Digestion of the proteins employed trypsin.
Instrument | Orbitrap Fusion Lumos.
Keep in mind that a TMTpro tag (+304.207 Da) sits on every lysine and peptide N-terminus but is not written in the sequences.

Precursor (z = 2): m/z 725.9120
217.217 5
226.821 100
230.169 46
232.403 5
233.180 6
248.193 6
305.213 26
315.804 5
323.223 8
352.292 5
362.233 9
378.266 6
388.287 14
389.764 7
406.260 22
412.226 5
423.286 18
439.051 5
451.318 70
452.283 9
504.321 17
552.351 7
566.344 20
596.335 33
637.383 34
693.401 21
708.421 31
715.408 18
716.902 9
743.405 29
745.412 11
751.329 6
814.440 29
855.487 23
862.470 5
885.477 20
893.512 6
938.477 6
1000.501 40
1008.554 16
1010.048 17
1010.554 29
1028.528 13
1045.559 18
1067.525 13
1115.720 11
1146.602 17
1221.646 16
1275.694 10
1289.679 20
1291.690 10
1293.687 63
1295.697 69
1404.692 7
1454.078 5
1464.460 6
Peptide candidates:
#1 TW(kyn)FAADK	90%
PTMs: oxidation to kynurenine on W2
Calculated monoisotopic mass: 1449.8113 Da
Precursor error: -1.3 ppm
Cleavages seen: 6 of 6
Measured neutral mass: 1449.809 Da
Residues the ladder does not order: none
Ions assigned:
y1	451.32
y2	566.34
y3	637.38
y4	708.42
y5	855.49
y6	1045.56
b1	406.26
b2	596.34
b3	743.41
b4	814.44
b5	885.48
b6	1000.50
y6-17	1028.53
a1	378.27
a3	715.41
precursor-18^2	716.90
tag ion	305.21